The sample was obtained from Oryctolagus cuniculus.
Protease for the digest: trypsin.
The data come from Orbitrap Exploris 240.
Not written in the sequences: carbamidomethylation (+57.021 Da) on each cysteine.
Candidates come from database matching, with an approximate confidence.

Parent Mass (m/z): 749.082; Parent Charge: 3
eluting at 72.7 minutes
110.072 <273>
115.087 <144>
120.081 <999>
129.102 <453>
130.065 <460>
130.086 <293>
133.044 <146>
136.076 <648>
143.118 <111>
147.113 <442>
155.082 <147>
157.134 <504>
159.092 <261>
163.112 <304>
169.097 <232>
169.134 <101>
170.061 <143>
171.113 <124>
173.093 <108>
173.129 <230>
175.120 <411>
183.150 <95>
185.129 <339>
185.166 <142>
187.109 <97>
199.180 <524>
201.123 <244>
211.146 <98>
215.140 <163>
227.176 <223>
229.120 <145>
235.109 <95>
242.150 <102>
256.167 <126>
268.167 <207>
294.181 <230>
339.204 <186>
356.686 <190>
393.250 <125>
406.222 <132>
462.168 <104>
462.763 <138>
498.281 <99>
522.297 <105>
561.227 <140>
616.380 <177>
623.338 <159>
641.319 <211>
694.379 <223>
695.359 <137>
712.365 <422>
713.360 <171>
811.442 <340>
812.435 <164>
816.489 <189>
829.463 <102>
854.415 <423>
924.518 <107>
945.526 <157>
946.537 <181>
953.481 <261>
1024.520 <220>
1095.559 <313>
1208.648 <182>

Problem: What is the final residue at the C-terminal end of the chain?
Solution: Lysine, K.

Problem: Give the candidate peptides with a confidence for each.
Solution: IIPAVASTNAVIAAVCATEVFK
ID confidence: 99%
Next best: none

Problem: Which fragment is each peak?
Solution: immonium F 120.081 | y1-H2O+ 129.102 | y1-NH3+ 130.086 | immonium C(cam) 133.044 | y1+ 147.113 | a2+ 199.180 | b2+ 227.176 | internal AVA 242.150 | internal IAA 256.167 | internal PAV 268.167 | y2+ 294.181 | internal PAVA 339.204 | y3+ 393.250 | internal CATE 462.168 | y4+ 522.297 | y5+ 623.338 | y6+ 694.379 | y7+ 854.415 | y8+ 953.481 | y9+ 1024.520 | y10+ 1095.559 | y11+ 1208.648

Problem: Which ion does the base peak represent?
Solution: Peak at m/z 120.081, assigned immonium F: the immonium ion of phenylalanine.

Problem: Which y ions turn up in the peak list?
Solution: y1, y2, y3, y4, y5, y6, y7, y8, y9, y10 and y11.

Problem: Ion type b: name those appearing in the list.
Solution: b2.